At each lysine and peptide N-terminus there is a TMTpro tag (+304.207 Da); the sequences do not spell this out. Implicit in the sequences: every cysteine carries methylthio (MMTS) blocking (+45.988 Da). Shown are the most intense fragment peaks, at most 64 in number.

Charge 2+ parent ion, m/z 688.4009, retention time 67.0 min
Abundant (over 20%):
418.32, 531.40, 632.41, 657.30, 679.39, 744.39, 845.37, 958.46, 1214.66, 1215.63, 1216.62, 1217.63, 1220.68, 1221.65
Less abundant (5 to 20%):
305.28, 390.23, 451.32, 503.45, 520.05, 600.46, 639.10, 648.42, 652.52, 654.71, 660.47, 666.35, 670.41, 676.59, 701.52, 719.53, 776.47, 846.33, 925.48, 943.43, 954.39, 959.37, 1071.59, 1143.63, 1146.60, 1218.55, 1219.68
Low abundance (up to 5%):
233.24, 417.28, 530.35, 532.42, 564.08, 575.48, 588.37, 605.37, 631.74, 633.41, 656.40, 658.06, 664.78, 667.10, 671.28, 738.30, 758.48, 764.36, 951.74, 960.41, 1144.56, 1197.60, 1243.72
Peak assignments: 451.32 y1 +K, 600.46 y2 +C, 657.30 y3 +G, 744.39 y4 +S, 845.37 y5 +T, 958.46 y6 +I, 418.32 b1 +L, 531.40 b2 +I, 632.41 b3 +T, 719.53 b4 +S, 776.47 b5 +G, 925.48 b6 +C, 701.52 b4-H2O, 758.48 b5-H2O, 390.23 a1, 503.45 a2, 679.39 prec-H2O 2+, 532.42 b2 M+1, 633.41 b3 M+1, 846.33 y5 M+1, 959.37 y6 M+1
Best hit: LITSGCK [99%]
Mods: only the fixed ones; Calculated mass: 1374.7860 Da; Mass error: +0.9 ppm; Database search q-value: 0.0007; Protein: Transforming acidic coiled-coil-containing protein 1 (TACC1, O75410); Protein's organism: Homo sapiens

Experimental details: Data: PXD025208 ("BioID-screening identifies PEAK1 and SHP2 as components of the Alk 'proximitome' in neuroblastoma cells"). Taxon: Homo sapiens. Sample details: strain: neuroblastoma cell line expressing inducible ALK-BirA*; material: cells; extract: streptavidin pull-down of biotinylated proteins. The enzyme used for digestion was trypsin. These are CID spectra acquired on Orbitrap Fusion Lumos. Low-resolution MS/MS; allow 0.5 m/z on fragment masses.